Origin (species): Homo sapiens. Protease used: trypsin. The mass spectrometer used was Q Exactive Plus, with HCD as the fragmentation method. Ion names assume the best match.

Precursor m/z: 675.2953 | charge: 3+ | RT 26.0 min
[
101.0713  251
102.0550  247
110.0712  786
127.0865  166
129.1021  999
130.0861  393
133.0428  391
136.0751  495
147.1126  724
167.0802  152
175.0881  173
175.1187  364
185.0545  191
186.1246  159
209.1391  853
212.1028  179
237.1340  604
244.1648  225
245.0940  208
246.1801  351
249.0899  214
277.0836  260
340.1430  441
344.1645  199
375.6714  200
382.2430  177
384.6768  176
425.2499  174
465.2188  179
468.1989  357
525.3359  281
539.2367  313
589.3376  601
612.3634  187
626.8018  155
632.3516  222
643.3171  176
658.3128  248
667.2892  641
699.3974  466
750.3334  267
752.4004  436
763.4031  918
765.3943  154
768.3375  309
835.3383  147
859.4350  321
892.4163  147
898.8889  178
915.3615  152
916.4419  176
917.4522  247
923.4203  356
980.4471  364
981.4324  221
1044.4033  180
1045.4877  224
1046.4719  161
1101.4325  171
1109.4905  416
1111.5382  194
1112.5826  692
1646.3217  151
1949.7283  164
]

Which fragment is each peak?
y1 = 147.1126; y2 = 246.1801; y5 = 589.3376; y7 = 763.4031; y8 = 923.4203; y9 = 980.4471; y10 = 1109.4905; b3 = 340.1430; b4 = 468.1989; b5 = 539.2367; b6 = 667.2892; b7 = 768.3375; b7++ = 384.6768; b8 = 915.3615; b9 = 1044.4033; b10 = 1101.4325; y1-H2O = 129.1021; y1-NH3 = 130.0861; y5-CH4SO = 525.3359; y7-CH4SO = 699.3974; y8-CH4SO = 859.4350; y10-CH4SO = 1045.4877; b7-H2O = 750.3334; b7-H2O++ = 375.6714; a2 = 175.0881; int. PM[Oxidation] = 245.0940; int. TM[Oxidation] = 249.0899; int. M[Oxidation]E = 277.0836; int. PM[Oxidation]V = 344.1645; int. HQAQ = 465.2188; immonium Q = 101.0713; immonium E = 102.0550; immonium H = 110.0712; immonium C(cam) = 133.0428

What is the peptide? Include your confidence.
AMHQAQTM[Oxidation]EGC[Carbamidomethyl]SSPM[Oxidation]VVK (prob. 0.99)

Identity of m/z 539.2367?
The identity of the m/z 539.2367 peak is b5: the first 5 residues (AMHQA), charge 1+.

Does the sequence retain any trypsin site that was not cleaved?
None were missed.